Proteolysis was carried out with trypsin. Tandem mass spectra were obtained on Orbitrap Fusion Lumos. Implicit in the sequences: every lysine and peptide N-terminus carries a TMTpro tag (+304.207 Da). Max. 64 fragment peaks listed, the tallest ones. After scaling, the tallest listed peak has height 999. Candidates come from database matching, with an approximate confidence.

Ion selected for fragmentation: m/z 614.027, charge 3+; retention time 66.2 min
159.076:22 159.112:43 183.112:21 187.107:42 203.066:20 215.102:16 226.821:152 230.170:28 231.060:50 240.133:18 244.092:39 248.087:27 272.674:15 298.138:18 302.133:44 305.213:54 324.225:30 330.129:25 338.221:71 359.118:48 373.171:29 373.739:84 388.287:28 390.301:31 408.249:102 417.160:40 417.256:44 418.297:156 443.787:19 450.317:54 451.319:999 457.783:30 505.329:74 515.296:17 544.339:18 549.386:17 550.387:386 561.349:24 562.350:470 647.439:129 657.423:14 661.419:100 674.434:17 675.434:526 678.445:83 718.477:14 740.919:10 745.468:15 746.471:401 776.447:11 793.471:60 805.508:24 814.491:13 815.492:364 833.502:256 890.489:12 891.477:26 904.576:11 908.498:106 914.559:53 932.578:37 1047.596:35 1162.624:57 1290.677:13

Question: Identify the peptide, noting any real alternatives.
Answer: ISGIASVDDQVK, 99%

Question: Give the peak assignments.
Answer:
- 451.319: y1+
- 550.387: y2+
- 678.445: y3+
- 793.471: y4+
- 908.498: y5+
- 418.297: b1+
- 505.329: b2+
- 562.350: b3+
- 675.434: b4+
- 746.471: b5+
- 833.502: b6+
- 932.578: b7+
- 1047.596: b8+
- 1162.624: b9+
- 1290.677: b10+
- 661.419: y3-NH3+
- 776.447: y4-NH3+
- 890.489: y5-H2O+
- 891.477: y5-NH3+
- 544.339: b3-H2O+
- 657.423: b4-H2O+
- 815.492: b6-H2O+
- 914.559: b7-H2O+
- 390.301: a1+
- 647.439: a4+
- 718.477: a5+
- 805.508: a6+
- 904.576: a7+
- 159.076: internal-AS
- 159.112: internal-SV-CO
- 187.107: internal-SV
- 203.066: internal-DD-CO
- 215.102: internal-VD
- 231.060: internal-DD
- 244.092: internal-DQ
- 302.133: internal-SVD
- 330.129: internal-VDD
- 359.118: internal-DDQ
- 373.171: internal-ASVD
- 417.160: internal-SVDD
- 305.213: tag ion

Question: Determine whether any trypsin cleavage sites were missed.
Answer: It has none.